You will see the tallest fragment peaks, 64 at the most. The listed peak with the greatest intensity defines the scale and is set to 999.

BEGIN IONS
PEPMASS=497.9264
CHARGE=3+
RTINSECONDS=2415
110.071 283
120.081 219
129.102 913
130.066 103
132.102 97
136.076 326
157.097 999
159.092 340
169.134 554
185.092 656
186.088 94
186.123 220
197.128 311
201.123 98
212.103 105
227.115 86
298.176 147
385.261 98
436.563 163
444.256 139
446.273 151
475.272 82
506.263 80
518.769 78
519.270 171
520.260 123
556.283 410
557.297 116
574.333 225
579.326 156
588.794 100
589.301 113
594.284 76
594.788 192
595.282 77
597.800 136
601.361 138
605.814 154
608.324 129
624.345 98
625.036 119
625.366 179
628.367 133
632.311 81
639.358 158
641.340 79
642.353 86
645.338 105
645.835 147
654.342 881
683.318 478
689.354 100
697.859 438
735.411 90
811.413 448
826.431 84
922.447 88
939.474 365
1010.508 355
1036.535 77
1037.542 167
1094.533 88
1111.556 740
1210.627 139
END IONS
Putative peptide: PSPVTAQKYRCEL [0.99]
Elemental formula: C65H106N18O20S
Calculated monoisotopic mass: 1490.7551 Da
Precursor mass error: +1.5 ppm
Intensity explained: 59%
Organism: Homo sapiens
Order not fixed by the main ion series: R10-E12
Peak assignments:
132.102	y1
136.076	Y immonium
157.097	a2
169.134	internal-PV-CO
185.092	b2
197.128	internal-PV
201.123	internal-VT
298.176	internal-PVT
436.563	y11^3+
520.260	y4
556.283	y9^2+
605.814	y10^2+
625.366	internal-PVTAQK
645.338	y11-H2O^2+
645.835	y11-NH3^2+
654.342	y11^2+
683.318	y5
697.859	y12^2+
811.413	y6
922.447	y7-NH3
939.474	y7
1010.508	y8
1094.533	y9-NH3
1111.556	y9
1210.627	y10

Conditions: Species in the dataset: Escherichia coli and Homo sapiens. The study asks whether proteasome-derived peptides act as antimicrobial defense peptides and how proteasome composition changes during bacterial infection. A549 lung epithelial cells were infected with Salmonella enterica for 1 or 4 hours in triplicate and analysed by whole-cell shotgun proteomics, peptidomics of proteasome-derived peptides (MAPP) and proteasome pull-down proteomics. Sample details: strain: A549; material: cells. Sample preparation did not include digestion with a protease. These are HCD spectra acquired on Orbitrap Exploris 480.